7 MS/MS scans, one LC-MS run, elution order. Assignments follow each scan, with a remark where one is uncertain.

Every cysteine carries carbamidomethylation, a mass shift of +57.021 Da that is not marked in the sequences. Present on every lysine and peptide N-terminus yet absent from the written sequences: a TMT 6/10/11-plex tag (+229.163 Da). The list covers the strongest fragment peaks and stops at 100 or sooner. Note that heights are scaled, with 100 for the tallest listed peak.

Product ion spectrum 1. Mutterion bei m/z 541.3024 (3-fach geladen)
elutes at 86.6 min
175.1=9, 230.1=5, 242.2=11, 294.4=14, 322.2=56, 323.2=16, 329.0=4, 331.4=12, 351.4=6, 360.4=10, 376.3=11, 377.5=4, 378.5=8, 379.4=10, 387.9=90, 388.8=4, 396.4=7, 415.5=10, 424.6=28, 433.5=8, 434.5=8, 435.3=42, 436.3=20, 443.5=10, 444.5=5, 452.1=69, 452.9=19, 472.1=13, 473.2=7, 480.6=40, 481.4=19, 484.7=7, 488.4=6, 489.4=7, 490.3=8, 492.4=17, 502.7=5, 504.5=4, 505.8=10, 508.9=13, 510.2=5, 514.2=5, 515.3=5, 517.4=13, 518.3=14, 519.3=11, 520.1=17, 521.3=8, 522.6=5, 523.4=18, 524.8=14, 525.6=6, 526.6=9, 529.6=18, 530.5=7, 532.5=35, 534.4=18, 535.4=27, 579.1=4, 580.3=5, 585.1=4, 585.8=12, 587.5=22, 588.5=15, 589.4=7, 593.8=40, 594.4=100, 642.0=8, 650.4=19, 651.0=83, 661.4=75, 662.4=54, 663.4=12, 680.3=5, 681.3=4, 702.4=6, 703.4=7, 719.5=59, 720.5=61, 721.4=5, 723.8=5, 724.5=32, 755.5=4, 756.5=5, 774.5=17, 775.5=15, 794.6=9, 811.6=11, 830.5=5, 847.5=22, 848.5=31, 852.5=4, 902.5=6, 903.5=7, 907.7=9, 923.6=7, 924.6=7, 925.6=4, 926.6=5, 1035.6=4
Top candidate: TDSQLQGQVLFR with an M+1 precursor
ID confidence: high, 99%
Chemical formula: C68[13C]4H118N19[15N]O22
Bonds covered: 7 of 11
Protein match: Midasin (MDN1, Q9NU22)
Peak assignments: 175.1 y1+, 322.2 y2+, 331.4 b1+ or b4++, 360.4 y6++, 387.9 b5++, 424.6 y7++, 435.3 y3+, 452.1 b6++, 480.6 b7++ or y8++, 515.3 b3-H2O+, 534.4 y4+, 593.8 b9++, 650.4 b10++, 661.4 b4+, 702.4 y6-NH3+, 719.5 y6+, 756.5 b5-H2O+, 774.5 b5+, 830.5 y7-NH3+, 847.5 y7+, 902.5 b6+

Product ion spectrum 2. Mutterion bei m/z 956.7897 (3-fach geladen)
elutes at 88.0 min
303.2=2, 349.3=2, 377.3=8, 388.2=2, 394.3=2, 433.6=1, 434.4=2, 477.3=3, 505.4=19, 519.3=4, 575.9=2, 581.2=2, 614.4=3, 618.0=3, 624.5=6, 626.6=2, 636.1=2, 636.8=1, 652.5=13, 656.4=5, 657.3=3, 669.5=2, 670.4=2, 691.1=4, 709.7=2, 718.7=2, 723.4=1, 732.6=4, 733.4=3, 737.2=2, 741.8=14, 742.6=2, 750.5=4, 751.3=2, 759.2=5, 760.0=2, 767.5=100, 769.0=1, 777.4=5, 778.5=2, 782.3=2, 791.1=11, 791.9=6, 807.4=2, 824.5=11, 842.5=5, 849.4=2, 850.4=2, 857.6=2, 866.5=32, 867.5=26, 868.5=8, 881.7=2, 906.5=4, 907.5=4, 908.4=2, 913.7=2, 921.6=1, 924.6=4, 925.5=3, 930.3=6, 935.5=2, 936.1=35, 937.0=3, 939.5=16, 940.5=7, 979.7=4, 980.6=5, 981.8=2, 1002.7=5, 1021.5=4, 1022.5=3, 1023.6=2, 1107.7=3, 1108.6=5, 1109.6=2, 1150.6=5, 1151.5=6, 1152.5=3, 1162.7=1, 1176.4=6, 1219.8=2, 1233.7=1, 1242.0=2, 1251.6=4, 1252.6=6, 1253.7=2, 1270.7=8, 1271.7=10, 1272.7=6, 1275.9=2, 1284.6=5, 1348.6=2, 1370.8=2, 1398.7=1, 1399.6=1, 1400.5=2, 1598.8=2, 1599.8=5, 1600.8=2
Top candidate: SAPEYEDETM(ox)TVYQIPIHSEQR
ID confidence: high, 99%
Chemical formula: C121[13C]4H191N30[15N]O44S
Precursor mass error: -0.5 ppm
Bonds covered: 15 of 21
Protein match: Zinc phosphodiesterase ELAC protein 2 (ELAC2, Q9BQ52)
Peptide ends: one end was not made by the enzyme
Peak assignments: 303.2 y2+, 388.2 b2+, 519.3 y4+, 614.4 b4+, 656.4 y5+, 750.5 b11++, 777.4 b5+, 778.5 b5+ M+1, 791.1 b12-H2O++, 849.4 y7-NH3+, 866.5 y7+, 906.5 b6+, 924.6 y15++, 936.1 b14-H2O++, 979.7 y8+, 1021.5 b7+, 1022.5 b7+ M+1, 1107.7 y9+, 1150.6 b8+, 1251.6 b9+, 1252.6 y10-H2O+, 1270.7 y10+, 1598.8 b12+

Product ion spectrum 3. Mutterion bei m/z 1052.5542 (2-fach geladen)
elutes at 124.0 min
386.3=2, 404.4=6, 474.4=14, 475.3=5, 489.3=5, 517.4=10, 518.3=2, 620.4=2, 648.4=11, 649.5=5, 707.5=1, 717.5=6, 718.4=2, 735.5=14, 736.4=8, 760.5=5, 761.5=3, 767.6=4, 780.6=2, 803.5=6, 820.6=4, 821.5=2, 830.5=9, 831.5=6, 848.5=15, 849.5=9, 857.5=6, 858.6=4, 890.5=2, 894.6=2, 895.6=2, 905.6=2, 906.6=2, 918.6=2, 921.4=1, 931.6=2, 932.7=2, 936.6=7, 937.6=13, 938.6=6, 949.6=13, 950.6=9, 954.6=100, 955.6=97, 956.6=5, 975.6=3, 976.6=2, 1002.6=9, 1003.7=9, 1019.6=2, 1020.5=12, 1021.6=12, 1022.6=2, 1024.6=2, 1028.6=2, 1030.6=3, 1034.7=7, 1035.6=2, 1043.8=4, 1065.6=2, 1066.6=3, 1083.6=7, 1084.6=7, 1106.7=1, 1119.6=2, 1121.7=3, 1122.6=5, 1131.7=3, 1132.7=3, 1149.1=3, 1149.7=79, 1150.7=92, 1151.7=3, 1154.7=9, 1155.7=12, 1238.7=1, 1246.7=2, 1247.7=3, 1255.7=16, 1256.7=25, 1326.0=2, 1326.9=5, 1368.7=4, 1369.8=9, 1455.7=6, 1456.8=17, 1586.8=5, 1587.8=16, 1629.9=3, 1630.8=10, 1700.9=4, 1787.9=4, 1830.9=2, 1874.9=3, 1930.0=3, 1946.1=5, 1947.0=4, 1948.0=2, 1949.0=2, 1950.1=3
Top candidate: SSIMSITAEPPGNDSIVR with an M+1 precursor
ID confidence: high, 98%
Chemical formula: C86[13C]4H152N23[15N]O31S
Bonds covered: 11 of 17
Protein match: Caspase recruitment domain-containing protein 11 (CARD11, Q9BXL7)
Peak assignments: 386.3 b2-H2O+, 404.4 b2+, 474.4 y4+, 475.3 y4+ M+1, 489.3 a3+, 517.4 b3+, 518.3 b3+ M+1, 648.4 b4+, 649.5 b4+ M+1, 717.5 b5-H2O+, 718.4 b5-H2O+ M+1, 735.5 b5+, 736.4 b5+ M+1, 760.5 y7+, 820.6 a6+, 830.5 b6-H2O+, 848.5 b6+, 849.5 b6+ M+1, 857.5 y8+, 858.6 y8+ M+1, 931.6 b7-H2O+, 936.6 y9-H2O+, 937.6 y9-NH3+, 938.6 y9-NH3+ M+1, 949.6 b7+, 950.6 b7+ M+1, 954.6 y9+, 1002.6 b8-H2O+, 1003.7 b8-NH3+, 1020.5 b8+, 1065.6 y10-H2O+, 1066.6 y10-NH3+, 1083.6 y10+, 1121.7 a9+, 1131.7 b9-H2O+, 1132.7 b9-NH3+, 1149.7 b9+, 1154.7 y11+, 1238.7 y12-NH3+, 1246.7 b10+, 1255.7 y12+, 1368.7 y13+, 1455.7 y14+, 1586.8 y15+, 1629.9 b14+

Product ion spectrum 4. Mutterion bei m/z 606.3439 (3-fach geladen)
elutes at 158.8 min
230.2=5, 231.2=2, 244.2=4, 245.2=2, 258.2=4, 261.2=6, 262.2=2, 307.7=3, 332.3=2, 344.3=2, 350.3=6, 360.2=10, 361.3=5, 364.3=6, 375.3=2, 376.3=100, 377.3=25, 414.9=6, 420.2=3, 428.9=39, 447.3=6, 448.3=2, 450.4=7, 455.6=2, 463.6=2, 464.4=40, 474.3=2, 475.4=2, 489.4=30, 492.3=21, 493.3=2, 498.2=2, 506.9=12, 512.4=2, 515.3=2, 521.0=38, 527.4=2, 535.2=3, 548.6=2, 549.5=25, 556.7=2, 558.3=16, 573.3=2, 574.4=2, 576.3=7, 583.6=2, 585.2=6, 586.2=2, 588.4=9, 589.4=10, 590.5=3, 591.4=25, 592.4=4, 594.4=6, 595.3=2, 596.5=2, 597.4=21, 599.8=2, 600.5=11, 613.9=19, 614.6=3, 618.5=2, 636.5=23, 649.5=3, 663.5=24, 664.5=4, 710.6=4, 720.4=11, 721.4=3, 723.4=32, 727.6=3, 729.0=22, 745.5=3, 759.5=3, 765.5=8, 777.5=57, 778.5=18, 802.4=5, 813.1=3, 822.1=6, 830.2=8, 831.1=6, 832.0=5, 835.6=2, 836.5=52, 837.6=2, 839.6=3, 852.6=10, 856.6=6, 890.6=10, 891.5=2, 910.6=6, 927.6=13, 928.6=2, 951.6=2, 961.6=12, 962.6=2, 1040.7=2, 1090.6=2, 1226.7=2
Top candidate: REVLEALGEVMVSR
ID confidence: high, 99%
Chemical formula: C75[13C]4H138N21[15N]O24S
Precursor mass error: +1.1 ppm
Bonds covered: 11 of 13
Protein match: ATP-binding cassette sub-family F member 1 (ABCF1, Q8NE71)
Peak assignments: 244.2 y2-H2O+, 258.2 b2++, 307.7 b3++, 364.3 b4++, 428.9 b5++, 464.4 b6++, 492.3 y4+, 493.3 y4+ M+1, 521.0 b7++, 549.5 b8++, 591.4 y5+, 592.4 y5+ M+1, 596.5 b3-H2O+, 597.4 b3-NH3+, 600.5 precursor-H2O+++, 613.9 b9++, 663.5 b10++, 710.6 b4-NH3+, 720.4 y6+, 721.4 y6+ M+1, 727.6 b4+, 729.0 b11++, 777.5 y7+, 822.1 b13++, 839.6 b5-NH3+, 856.6 b5+, 890.6 y8+, 891.5 y8+ M+1, 910.6 b6-NH3+, 927.6 b6+, 928.6 b6+ M+1, 961.6 y9+, 962.6 y9+ M+1, 1040.7 b7+, 1090.6 y10+, 1226.7 b9+

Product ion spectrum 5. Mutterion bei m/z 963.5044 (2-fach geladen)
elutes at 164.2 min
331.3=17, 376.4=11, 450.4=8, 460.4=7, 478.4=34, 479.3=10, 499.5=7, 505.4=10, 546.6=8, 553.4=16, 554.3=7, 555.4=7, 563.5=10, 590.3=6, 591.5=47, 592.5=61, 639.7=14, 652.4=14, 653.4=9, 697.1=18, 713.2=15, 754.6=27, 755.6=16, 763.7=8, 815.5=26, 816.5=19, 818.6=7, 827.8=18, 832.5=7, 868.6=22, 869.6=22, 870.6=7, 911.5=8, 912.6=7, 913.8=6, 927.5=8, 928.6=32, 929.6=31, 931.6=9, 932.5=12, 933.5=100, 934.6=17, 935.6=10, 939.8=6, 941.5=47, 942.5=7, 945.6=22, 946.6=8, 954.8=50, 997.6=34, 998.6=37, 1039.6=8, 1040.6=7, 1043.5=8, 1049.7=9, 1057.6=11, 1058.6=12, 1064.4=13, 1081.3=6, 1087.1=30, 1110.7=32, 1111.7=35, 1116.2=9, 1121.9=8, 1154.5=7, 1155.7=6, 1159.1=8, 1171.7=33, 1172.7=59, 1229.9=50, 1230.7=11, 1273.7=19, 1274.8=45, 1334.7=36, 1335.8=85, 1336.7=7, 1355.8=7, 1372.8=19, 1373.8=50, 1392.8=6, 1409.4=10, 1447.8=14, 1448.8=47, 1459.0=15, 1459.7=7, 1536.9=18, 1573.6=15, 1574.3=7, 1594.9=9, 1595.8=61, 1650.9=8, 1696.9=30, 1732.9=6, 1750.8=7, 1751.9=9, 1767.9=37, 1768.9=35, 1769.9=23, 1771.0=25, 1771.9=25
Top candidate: TFLYN(deam)ELYVYNTR
ID confidence: low, 50%
Not ruled out: TFLYNELYVYNTR with an M+1 precursor (very low, 35%)
Protein match: Kelch domain-containing protein 4 (KLHDC4, Q8TBB5)
Peak assignments (best match): 331.3 b1+, 450.4 a2+, 460.4 b2-H2O+, 478.4 b2+, 479.3 b2+ M+1, 553.4 y4+, 554.3 y4+ M+1, 563.5 a3+, 591.5 b3+, 652.4 y5+, 754.6 b4+, 755.6 b4+ M+1, 815.5 y6+, 869.6 b5+, 870.6 b5+ M+1, 911.5 y7-NH3+, 928.6 y7+, 954.8 precursor-H2O++, 998.6 b6+, 1039.6 y8-H2O+, 1057.6 y8+, 1111.7 b7+, 1154.5 y9-H2O+, 1172.7 y9+, 1274.8 b8+, 1335.8 y10+, 1336.7 y10+ M+1, 1355.8 b9-H2O+, 1373.8 b9+, 1448.8 y11+, 1536.9 b10+, 1595.8 y12+, 1650.9 b11+, 1751.9 b12+

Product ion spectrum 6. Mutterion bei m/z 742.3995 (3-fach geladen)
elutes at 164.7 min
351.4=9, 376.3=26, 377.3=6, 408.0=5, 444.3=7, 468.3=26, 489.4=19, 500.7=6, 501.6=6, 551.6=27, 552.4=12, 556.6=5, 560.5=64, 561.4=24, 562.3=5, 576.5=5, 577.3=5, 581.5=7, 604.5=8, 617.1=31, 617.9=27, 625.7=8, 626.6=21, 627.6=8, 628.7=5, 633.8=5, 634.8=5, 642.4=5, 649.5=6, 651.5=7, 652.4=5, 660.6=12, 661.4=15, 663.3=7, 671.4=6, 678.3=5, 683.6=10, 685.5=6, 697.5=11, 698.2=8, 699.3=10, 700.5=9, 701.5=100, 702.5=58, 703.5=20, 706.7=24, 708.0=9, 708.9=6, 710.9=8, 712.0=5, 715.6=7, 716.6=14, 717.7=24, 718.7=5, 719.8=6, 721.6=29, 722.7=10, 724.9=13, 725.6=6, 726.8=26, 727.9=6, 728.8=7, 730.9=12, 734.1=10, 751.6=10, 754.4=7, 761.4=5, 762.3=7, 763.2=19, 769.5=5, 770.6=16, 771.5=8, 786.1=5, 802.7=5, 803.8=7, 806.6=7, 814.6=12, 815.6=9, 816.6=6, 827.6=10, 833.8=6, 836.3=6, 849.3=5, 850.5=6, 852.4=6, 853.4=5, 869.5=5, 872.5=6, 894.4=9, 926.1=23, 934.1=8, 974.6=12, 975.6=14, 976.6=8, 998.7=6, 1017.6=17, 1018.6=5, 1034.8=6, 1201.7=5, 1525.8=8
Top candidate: STAAPLTMTM(ox)CLPDLK with an M+1 precursor
ID confidence: fairly high, 90%
Not ruled out: STAAPLTM(ox)TMCLPDLK with an M+1 precursor (very low, 10%)
Chemical formula: C90[13C]8H168N20[15N]2O29S3
Bonds covered: 8 of 15
Protein match: GDP-fucose protein O-fucosyltransferase 1 (POFUT1, Q9H488)
Peak assignments (best match): 351.4 y4++, 376.3 y1+, 377.3 y1+ M+1, 489.4 y2+, 560.5 b4+, 561.4 b4+ M+1, 604.5 y3+, 617.1 b10-H2O++, 683.6 y4-H2O+, 701.5 y4+, 702.5 y4+ M+1, 770.6 b6+, 771.5 b6+ M+1, 814.6 y5+, 974.6 y6+

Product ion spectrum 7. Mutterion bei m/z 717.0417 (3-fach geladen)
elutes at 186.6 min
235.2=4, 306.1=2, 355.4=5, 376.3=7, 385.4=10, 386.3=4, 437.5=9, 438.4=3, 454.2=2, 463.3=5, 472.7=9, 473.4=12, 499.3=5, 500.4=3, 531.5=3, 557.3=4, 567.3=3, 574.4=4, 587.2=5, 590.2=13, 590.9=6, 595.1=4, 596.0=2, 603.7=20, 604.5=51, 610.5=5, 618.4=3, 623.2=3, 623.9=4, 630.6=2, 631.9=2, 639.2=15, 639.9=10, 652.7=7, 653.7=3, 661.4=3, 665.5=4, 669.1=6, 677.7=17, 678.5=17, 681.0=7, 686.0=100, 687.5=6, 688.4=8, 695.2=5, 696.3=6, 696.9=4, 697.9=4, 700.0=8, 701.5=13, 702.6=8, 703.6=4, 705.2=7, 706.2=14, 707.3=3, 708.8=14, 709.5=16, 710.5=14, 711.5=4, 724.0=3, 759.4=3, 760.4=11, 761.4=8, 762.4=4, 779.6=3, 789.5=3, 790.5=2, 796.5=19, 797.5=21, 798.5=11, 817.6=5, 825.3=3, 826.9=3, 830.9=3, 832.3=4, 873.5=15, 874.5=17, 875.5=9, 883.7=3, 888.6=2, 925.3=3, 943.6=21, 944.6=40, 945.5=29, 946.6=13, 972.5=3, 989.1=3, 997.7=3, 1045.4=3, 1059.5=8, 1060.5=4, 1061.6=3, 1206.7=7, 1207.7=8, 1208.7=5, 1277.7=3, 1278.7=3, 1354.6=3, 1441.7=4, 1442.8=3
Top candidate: ATEN(deam)DIANFFSPLNPIR
ID confidence: fairly high, 85%
Chemical formula: C94[13C]4H150N23[15N]O30
Precursor mass error: -1.0 ppm
Bonds covered: 8 of 16
Protein match: Heterogeneous nuclear ribonucleoprotein H3 (HNRNPH3, P31942)
Peak assignments: 385.4 y3+, 472.7 y8++, 473.4 b7++, 499.3 y4+, 531.5 b3+, 603.7 b9++, 677.7 b10++, 686.0 y12-H2O++, 709.5 y6+, 760.4 b12-H2O++, 796.5 y7+, 874.5 b6+ or y15++, 943.6 y8+, 1059.5 b8+, 1060.5 b8+ M+1, 1206.7 b9+

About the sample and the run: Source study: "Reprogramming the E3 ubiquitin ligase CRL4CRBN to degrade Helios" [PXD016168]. organism=Homo sapiens. Sample details: run type: fraction series; strain: Jurkat; material: cells; health: T-cell acute lymphoblastic leukemia cell line; time: 4 hours; tmt channels: vehicle (DMSO) x3, ALV1 1 µM, ALV2 1 µM; fraction: 22. The protein sample was treated with trypsin for digestion. How were the spectra acquired? On Orbitrap Fusion Lumos, using CID. Fragment tolerance: 0.5 m/z.